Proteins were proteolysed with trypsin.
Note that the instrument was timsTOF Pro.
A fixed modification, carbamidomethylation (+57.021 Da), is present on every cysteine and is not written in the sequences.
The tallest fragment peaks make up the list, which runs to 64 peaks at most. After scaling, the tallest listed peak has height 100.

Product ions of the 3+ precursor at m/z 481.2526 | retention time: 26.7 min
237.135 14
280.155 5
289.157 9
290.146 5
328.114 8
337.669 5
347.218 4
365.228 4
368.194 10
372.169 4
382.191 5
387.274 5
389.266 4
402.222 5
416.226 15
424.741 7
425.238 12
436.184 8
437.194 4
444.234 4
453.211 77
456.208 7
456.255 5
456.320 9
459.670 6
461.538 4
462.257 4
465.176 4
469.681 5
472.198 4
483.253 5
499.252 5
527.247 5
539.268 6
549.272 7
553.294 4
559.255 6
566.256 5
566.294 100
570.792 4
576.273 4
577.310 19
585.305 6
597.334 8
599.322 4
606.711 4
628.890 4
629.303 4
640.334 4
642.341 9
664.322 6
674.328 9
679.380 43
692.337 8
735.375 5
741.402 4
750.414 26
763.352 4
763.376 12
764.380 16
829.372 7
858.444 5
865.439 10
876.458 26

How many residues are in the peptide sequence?
A total of 12 residues.

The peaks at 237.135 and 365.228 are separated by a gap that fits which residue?
It works out to 128.093, which fits lysine (K) (residue mass 128.095).

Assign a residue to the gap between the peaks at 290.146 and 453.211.
Between the peaks lies a gap of 163.065, matching tyrosine (Y), for which the residue mass is 163.063.

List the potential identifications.
HVKPDDALIYDR
Reliability: firm, 99%

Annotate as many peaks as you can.
237.14	b2
280.16	b5-H2O^2+
289.16	b5^2+
290.15	y2
328.11	int(PDD)
337.67	b6-H2O^2+
347.22	b3-H2O
365.23	b3
382.19	b7^2+
436.18	y3-NH3
453.21	y3
456.21	int(KPDD)
539.27	y9^2+
549.27	y4-NH3
566.29	y4
577.31	b5
674.33	b6-H2O
679.38	y5
692.34	b6
735.38	a7
750.41	y6
763.38	b7
858.44	b8-H2O
865.44	y7
876.46	b8

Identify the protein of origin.
Uncharacterized protein (EDS130_LOCUS19732, A0A813RNP5, Adineta ricciae), residues 140 to 151.

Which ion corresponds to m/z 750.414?
m/z 750.414, ion y6, the last 6 residues (ALIYDR), charge 1+.

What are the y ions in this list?
y2, y3, y4, y5, y6, y7 and y9.